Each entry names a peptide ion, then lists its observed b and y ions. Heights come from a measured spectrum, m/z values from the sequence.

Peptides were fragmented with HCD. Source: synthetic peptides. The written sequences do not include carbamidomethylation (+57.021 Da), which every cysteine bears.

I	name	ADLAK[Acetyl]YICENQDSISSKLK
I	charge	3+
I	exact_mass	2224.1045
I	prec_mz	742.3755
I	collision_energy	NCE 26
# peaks
147.11/3 "y1"
187.07/7 "b2"
260.20/4 "y2"
300.16/27 "b3"
371.19/12 "b4"
381.74/2 "y7^2"
475.32/3 "y4"
503.28/2 "y9^2"
541.30/12 "b5"
560.30/3 "y10^2"
562.36/12 "y5"
624.83/2 "y11^2"
675.44/3 "y6"
704.36/5 "b6"
704.84/35 "y12^2"
761.38/37 "y13^2"
762.47/11 "y7"
817.45/3 "b7"
842.91/100 "y14^2"
877.50/11 "y8"
927.97/78 "y15^2"
963.49/60 "y16^2"
1005.56/5 "y9"
1020.03/14 "y17^2"
1077.54/4 "y18^2"
1119.60/7 "y10"
1248.64/5 "y11"
1408.67/10 "y12"
1521.76/3 "y13"

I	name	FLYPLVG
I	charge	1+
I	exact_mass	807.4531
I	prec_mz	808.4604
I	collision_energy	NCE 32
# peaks
175.11/13 "y2"
261.16/49 "b2"
288.19/10 "y3"
385.24/100 "y4"
424.22/8 "b3"
521.28/11 "b4"
548.31/16 "y5"
634.36/4 "b5"

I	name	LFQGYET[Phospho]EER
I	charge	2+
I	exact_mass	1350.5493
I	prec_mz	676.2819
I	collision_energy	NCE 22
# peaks
175.12/3 "y1"
261.16/35 "b2"
304.16/6 "y2"
389.22/25 "b3"
433.20/5 "y3"
446.24/7 "b4"
546.21/100 "y8^2"
609.30/5 "b5"
614.22/7 "y4"
619.74/36 "y9^2"
743.26/13 "y5"
906.32/16 "y6"
963.35/81 "y7"
1091.40/14 "y8"
1238.47/3 "y9"

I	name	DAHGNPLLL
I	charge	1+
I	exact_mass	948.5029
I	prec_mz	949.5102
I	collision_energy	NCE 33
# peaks
245.19/4 "y2"
324.13/37 "b3"
381.15/33 "b4"
455.32/12 "y4"
495.19/100 "b5"
569.37/2 "y5"
592.25/16 "b6"
705.33/33 "b7"
763.45/7 "y7"
818.42/23 "b8"
834.48/1 "y8"

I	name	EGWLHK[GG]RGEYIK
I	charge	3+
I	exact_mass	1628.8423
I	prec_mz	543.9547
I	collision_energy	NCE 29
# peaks
147.11/59 "y1"
187.07/5 "b2"
260.20/7 "y2"
373.15/12 "b3"
383.22/6 "y6^2"
423.26/6 "y3"
504.29/30 "y7^2"
511.27/3 "b7^2"
539.78/3 "b8^2"
572.81/100 "y8^2"
604.30/10 "b9^2"
609.32/5 "y5"
629.36/72 "y9^2"
685.83/36 "b10^2"
722.40/26 "y10^2"
742.38/33 "b11^2"
750.91/43 "y11^2"

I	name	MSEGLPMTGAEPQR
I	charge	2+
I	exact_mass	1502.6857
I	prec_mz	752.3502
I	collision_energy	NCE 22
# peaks
175.12/1 "y1"
219.08/2 "b2"
348.12/2 "b3"
400.23/9 "y3"
405.14/7 "b4"
493.74/12 "y9^2"
518.23/27 "b5"
529.27/3 "y4"
550.28/1 "y10^2"
643.31/3 "y12^2"
657.33/6 "y6"
686.83/3 "y13^2"
746.32/2 "b7"
758.38/6 "y7"
847.37/2 "b8"
889.42/2 "y8"
975.43/1 "b10"
986.47/100 "y9"
1099.56/2 "y10"
1104.47/3 "b11"
1156.58/4 "y11"